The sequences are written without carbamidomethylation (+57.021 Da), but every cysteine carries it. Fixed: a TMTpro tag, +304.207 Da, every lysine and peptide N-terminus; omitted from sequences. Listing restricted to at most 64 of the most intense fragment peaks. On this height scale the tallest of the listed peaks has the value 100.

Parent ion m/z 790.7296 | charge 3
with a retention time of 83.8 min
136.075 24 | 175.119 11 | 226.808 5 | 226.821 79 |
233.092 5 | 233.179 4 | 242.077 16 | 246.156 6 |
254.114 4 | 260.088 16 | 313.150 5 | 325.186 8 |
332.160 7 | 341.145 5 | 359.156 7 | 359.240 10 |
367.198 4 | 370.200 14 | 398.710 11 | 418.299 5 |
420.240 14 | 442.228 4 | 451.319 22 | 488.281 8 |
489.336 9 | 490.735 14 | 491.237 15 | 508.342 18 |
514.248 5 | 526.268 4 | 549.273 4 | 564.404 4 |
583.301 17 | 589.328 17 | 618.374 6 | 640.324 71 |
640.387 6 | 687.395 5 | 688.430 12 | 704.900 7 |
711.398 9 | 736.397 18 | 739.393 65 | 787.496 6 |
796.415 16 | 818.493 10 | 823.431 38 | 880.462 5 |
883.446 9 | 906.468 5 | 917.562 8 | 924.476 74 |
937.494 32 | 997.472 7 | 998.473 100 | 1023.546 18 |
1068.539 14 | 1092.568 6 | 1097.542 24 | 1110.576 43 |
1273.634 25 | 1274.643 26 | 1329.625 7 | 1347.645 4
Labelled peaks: 175.119 (y1 +R); 246.156 (y2 +A); 359.240 (y3 +L); 488.281 (y4 +E); 589.328 (y5 +T); 736.397 (y6 +F); 823.431 (y7 +S); 924.476 (y8 +T); 1023.546 (y9 +V); 1110.576 (y10 +S); 1273.634 (y11 +Y); 420.240 (b1 +D); 583.301 (b2 +Y); 640.324 (b3 +G); 739.393 (b4 +V); 796.415 (b5 +G); 883.446 (b6 +S); 998.473 (b7 +D); 1097.542 (b8 +V); 1347.645 (b10 +YS); 906.468 (y8-18); 1092.568 (y10-18); 1329.625 (b10-18); 711.398 (a4); 242.077 (GSD-18 internal); 260.088 (GSD internal); 359.156 (VGSD internal); 136.075 (immonium Y); 1274.643 (y11+i)
Suggested sequence: DYGVGSDVYSVTSFTELAR (confident)
Formula: C99[13C]7H161N23[15N]2O36; Mass error: -1.8 ppm; Matched intensity: 65%; Neutral mass: 2369.167 Da; Residues whose order the peaks leave open: none

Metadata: Proteolysis: trypsin. The measurements were made on Orbitrap Fusion Lumos.